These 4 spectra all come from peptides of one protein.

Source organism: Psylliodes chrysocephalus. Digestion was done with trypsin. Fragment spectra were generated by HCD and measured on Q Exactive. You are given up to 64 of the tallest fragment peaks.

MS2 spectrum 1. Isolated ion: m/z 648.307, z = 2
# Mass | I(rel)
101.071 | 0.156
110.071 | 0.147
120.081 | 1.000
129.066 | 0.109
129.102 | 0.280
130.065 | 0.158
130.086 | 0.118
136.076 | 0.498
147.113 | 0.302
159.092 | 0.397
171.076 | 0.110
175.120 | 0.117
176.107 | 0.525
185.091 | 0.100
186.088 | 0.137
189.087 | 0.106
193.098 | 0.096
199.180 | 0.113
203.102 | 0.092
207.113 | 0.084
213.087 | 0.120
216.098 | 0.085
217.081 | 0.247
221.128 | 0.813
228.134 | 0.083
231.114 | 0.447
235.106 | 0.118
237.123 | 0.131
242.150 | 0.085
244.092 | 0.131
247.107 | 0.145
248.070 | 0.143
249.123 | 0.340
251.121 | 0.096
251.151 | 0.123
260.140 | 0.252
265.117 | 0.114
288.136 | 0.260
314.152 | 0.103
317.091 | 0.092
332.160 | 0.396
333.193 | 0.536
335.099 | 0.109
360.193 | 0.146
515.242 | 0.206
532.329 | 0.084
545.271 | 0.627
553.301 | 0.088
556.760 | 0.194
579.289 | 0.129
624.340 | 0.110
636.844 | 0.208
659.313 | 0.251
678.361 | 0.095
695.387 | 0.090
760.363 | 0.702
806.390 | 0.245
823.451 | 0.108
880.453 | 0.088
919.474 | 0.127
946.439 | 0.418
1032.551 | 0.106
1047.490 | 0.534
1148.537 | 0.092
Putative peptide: FTTWTNPDWK
Certainty: confident, 99%
Explained peaks: 120.081 (imm F), 129.102 (y1-18), 130.086 (y1-17), 147.113 (y1), 159.092 (imm W), 185.091 (int. PD-28), 203.102 (int. TT), 213.087 (int. PD), 216.098 (int. TN), 221.128 (a2), 231.114 (b2-18), 249.123 (b2), 260.140 (int. TW-28), 288.136 (int. TW), 332.160 (b3-18), 333.193 (y2), 515.242 (y8-18(2+)), 545.271 (y4), 659.313 (y5), 760.363 (y6), 946.439 (y7), 1047.490 (y8), 1148.537 (y9)

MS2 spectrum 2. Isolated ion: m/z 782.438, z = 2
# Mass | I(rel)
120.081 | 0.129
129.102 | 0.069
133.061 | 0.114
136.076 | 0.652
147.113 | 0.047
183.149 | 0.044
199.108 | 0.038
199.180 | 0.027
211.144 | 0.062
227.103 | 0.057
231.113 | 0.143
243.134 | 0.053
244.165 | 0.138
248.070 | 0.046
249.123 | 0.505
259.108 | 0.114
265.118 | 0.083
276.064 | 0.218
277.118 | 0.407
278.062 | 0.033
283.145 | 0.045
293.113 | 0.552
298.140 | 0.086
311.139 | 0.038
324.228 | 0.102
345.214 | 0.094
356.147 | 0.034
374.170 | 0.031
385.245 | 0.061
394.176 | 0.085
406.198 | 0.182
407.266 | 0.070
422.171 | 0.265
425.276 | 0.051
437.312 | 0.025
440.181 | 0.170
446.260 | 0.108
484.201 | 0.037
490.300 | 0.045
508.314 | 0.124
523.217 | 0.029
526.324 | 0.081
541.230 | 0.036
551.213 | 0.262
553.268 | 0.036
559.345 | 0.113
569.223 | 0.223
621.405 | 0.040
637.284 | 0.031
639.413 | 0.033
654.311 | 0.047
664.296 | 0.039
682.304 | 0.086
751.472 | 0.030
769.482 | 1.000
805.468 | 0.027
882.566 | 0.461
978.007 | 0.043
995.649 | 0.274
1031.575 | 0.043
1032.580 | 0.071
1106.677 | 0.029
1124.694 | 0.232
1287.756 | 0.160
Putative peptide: EFYEIIPILTTPK
Certainty: confident, 99%
Explained peaks: 120.081 (imm F), 129.102 (y1-18), 136.076 (imm Y), 147.113 (y1), 183.149 (int. IP-28), 199.108 (int. TP), 211.144 (int. IP), 243.134 (int. EI), 244.165 (y2), 249.123 (a2), 259.108 (b2-18), 265.118 (int. YE-28), 277.118 (b2), 283.145 (int. FY-28), 293.113 (int. YE), 311.139 (int. FY), 324.228 (int. IIP), 345.214 (y3), 385.245 (y7(2+)), 406.198 (int. YEI), 422.171 (b3-18), 425.276 (int. PILT), 437.312 (int. IIPI), 440.181 (b3), 446.260 (y4), 526.324 (int. PILTT), 541.230 (a4), 551.213 (b4-18), 553.268 (int. FYEI), 559.345 (y5), 569.223 (b4), 654.311 (a5), 664.296 (b5-18), 682.304 (b5), 751.472 (y7-18), 769.482 (y7), 882.566 (y8), 995.649 (y9), 1106.677 (y10-18), 1124.694 (y10), 1287.756 (y11)

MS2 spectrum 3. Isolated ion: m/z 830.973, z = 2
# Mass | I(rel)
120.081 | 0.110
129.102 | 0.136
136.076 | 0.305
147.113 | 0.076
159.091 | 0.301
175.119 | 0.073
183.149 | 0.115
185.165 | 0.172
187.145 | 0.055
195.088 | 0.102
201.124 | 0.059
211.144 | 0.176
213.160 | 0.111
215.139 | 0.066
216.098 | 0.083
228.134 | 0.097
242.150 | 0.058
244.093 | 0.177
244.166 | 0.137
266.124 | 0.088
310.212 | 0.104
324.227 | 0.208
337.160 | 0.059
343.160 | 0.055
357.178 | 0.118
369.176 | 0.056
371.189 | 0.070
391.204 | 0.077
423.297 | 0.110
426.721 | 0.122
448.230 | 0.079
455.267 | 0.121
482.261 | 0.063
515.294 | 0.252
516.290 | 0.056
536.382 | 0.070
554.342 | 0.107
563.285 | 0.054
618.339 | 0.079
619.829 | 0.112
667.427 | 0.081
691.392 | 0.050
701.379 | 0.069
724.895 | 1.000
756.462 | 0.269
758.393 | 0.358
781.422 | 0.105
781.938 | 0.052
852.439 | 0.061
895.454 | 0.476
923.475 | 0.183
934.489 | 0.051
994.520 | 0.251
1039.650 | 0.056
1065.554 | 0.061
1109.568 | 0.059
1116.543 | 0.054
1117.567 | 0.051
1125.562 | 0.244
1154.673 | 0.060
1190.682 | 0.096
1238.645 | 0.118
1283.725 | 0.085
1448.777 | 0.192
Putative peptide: VLPLLMVHGWPGSVR
Certainty: confident, 99%
Explained peaks: 159.091 (imm W), 175.119 (y1), 183.149 (int. LP-28), 185.165 (a2), 195.088 (int. HG), 211.144 (int. LP), 213.160 (b2), 310.212 (b3), 324.227 (int. LPL), 371.189 (y7-17(2+)), 423.297 (b4), 448.230 (y8(2+)), 455.267 (int. PLLM), 515.294 (y5), 536.382 (b5), 563.285 (y10(2+)), 619.829 (y11(2+)), 667.427 (b6), 691.392 (int. PLLMVH), 701.379 (y6), 724.895 (y13(2+)), 758.393 (y7), 895.454 (y8), 994.520 (y9), 1125.562 (y10), 1238.645 (y11), 1448.777 (y13)

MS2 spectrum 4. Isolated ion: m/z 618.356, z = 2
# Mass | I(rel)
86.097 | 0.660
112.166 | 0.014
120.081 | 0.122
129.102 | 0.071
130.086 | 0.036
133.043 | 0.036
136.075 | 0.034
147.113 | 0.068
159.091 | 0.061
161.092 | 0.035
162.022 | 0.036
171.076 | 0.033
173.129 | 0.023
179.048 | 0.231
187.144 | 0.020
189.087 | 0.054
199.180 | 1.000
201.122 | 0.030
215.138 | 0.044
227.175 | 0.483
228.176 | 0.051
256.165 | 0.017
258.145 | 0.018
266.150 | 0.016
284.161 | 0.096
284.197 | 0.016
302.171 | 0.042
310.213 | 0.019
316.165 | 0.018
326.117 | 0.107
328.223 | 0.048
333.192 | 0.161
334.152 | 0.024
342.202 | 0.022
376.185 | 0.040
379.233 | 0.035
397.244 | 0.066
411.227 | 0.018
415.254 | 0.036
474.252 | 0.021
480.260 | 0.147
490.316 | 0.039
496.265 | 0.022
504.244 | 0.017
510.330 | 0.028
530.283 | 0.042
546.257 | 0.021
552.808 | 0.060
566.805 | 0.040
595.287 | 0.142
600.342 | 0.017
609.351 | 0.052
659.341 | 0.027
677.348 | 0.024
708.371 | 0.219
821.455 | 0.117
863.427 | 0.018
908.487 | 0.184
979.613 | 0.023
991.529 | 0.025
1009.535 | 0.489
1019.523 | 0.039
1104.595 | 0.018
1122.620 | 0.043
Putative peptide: LLTSIIDFWK
Certainty: confident, 99%
Explained peaks: 86.097 (imm L/I), 120.081 (imm F), 129.102 (y1-18), 130.086 (y1-17), 147.113 (y1), 159.091 (imm W), 161.092 (int. TS-28), 171.076 (int. TS-18), 173.129 (int. SI-28), 187.144 (int. LT-28), 189.087 (int. TS), 199.180 (a2), 201.122 (int. SI), 215.138 (int. LT), 227.175 (b2), 284.161 (int. LTS-18), 302.171 (int. LTS), 310.213 (b3-18), 316.165 (y2-17), 328.223 (b3), 333.192 (y2), 334.152 (int. FW), 342.202 (int. IID), 376.185 (int. IDF), 397.244 (b4-18), 411.227 (y6(2+)), 415.254 (b4), 480.260 (y3), 496.265 (y8-18(2+)), 510.330 (b5-18), 552.808 (y9-18(2+)), 595.287 (y4), 609.351 (parent-18(2+)), 708.371 (y5), 821.455 (y6), 908.487 (y7), 991.529 (y8-18), 1009.535 (y8), 1122.620 (y9)

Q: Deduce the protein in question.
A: Epoxide hydrolase (PSYICH_LOCUS5560, A0A9P0GB51).

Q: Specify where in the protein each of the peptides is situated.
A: LLTSIIDFWK (94-103), VLPLLMVHGWPGSVR (145-159), EFYEIIPILTTPK (160-172), FTTWTNPDWK (328-337).

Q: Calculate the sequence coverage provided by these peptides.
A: Residue count: 48 covered of 463 total (10%).